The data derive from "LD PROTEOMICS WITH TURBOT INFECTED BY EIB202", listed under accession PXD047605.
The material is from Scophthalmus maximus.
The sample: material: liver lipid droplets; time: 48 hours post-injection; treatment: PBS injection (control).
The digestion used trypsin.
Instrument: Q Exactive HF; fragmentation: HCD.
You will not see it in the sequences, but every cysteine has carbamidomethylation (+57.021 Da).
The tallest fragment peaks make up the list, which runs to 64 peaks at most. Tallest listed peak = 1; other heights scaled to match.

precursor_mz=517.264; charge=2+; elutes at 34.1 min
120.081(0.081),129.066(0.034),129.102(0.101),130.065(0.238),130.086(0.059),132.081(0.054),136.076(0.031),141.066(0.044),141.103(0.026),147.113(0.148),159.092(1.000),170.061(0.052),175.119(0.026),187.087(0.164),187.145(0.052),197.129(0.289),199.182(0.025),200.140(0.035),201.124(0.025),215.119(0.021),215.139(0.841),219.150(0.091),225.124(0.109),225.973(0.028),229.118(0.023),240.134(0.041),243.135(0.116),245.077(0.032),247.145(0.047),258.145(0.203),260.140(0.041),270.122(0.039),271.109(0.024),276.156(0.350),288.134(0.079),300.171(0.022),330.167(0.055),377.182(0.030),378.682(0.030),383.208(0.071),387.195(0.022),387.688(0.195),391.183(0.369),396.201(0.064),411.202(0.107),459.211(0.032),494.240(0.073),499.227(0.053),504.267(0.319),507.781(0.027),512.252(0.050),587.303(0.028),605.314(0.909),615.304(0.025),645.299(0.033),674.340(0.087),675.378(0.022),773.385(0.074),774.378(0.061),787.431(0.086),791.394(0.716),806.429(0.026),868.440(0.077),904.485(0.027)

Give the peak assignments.
m/z 129.102: y1-H2O
m/z 130.086: y1-NH3
m/z 147.113: y1
m/z 159.092: imm W
m/z 201.124: int(ID-CO)
m/z 215.139: a2
m/z 225.124: b2-H2O
m/z 229.118: int(ID)
m/z 243.135: b2
m/z 245.077: int(DE)
m/z 258.145: y2-H2O
m/z 260.140: int(WT-CO)
m/z 270.122: int(WT-H2O)
m/z 276.156: y2
m/z 288.134: int(WT)
m/z 300.171: int(LW)
m/z 330.167: int(TID)
m/z 387.195: y6-H2O²⁺
m/z 387.688: y6-NH3²⁺
m/z 391.183: y3
m/z 396.201: y6²⁺
m/z 411.202: b3-H2O
m/z 459.211: int(TIDE)
m/z 504.267: y4
m/z 512.252: b4-H2O
m/z 587.303: y5-H2O
m/z 605.314: y5
m/z 773.385: y6-H2O
m/z 791.394: y6
m/z 904.485: y7

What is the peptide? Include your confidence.
ELWTIDEK
Confidence in the match: 99%

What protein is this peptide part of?
Electron transfer flavoprotein-ubiquinone oxidoreductase (SMAX5B_019226, A0A2U9C576), residues 312 to 319 (shared; other genes: 2).